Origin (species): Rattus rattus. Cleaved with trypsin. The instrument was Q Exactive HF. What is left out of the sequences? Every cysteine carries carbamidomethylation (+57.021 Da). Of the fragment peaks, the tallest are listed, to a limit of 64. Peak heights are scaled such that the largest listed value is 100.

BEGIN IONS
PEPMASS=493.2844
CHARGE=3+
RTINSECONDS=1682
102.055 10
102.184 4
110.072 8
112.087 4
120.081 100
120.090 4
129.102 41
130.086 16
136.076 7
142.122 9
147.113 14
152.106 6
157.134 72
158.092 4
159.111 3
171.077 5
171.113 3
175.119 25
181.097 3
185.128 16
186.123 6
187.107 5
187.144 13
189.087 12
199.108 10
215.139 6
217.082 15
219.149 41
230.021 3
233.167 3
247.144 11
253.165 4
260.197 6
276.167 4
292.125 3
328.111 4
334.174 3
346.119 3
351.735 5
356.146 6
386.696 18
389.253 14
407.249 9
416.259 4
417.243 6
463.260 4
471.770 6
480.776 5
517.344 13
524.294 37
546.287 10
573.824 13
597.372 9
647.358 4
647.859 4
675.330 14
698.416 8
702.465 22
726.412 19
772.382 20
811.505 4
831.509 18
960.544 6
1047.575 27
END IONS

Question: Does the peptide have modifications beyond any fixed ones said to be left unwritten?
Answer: No, there is none to report.

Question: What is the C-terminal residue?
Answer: Arginine (R)

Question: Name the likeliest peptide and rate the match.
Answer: ALFVSEEGKKLTR 0.99

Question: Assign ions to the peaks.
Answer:
102.055	immonium E
112.087	immonium R-NH3
120.081	immonium F
157.134	a2
158.092	y1-NH3
159.111	int(VS-CO)
175.119	y1
185.128	b2
186.123	y3-H2O++
187.107	int(VS)
187.144	int(LT-CO)
189.087	int(SE-CO)
215.139	int(LT)
217.082	int(SE)
219.149	int(FV-CO)
247.144	int(FV)
276.167	y2
334.174	int(FVS)
351.735	y6++
389.253	y3
407.249	y7-H2O++
416.259	y7++
471.770	y8-H2O++
480.776	y8++
517.344	y4
524.294	y9++
573.824	y10++
647.358	y11++
647.859	y11++ isotope
702.465	y6
831.509	y7
960.544	y8
1047.575	y9